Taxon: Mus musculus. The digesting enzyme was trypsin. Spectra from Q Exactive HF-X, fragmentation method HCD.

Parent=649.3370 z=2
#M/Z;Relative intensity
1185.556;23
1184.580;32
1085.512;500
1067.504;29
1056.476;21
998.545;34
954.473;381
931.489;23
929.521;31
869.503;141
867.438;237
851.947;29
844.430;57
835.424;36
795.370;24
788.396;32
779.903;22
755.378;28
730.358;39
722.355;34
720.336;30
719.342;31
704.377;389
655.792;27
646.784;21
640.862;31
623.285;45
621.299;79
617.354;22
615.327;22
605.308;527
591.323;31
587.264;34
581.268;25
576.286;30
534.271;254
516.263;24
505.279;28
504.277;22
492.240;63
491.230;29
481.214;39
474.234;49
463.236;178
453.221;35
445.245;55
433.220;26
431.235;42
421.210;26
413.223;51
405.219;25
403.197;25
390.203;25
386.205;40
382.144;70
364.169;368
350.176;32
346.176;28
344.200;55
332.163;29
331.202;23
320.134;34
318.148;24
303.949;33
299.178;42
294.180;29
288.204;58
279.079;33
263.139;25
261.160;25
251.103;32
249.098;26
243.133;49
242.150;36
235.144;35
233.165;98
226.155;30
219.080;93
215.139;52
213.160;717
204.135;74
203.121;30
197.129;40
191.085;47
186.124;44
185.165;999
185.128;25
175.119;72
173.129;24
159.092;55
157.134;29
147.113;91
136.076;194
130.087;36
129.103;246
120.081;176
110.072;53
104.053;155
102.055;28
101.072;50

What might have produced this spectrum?
#1 LVMSYVAAVC(+57.02)GK - 0.99

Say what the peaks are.
a2	185.165
b2	213.160
y6	605.308
y10	1085.512
y7	704.377
y9	954.473
y3	364.169
y5	534.271
y1-H2O	129.103
y8	867.438
imm. Y	136.076
y4	463.236
imm. M	104.053
MS internal	219.080
y1	147.113
y2	204.135
MSY internal	382.144
b3	344.200
b4-H2O	413.223
MS-CO internal	191.085
y2-H2O	186.124
b4	431.235
VMSY internal	481.214
VAA internal	242.150
y1-NH3	130.087
YV-CO internal	235.144
y11	1184.580
SY internal	251.103
b5-H2O	576.286
y10-H2O	1067.504
SYVA internal	421.210
YV internal	263.139
VMS internal	318.148

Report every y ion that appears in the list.
y1, y2, y3, y4, y5, y6, y7, y8, y9, y10 and y11.

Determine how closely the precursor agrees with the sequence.
Referenced to the computed m/z of 649.3358, the error is +1.9 ppm.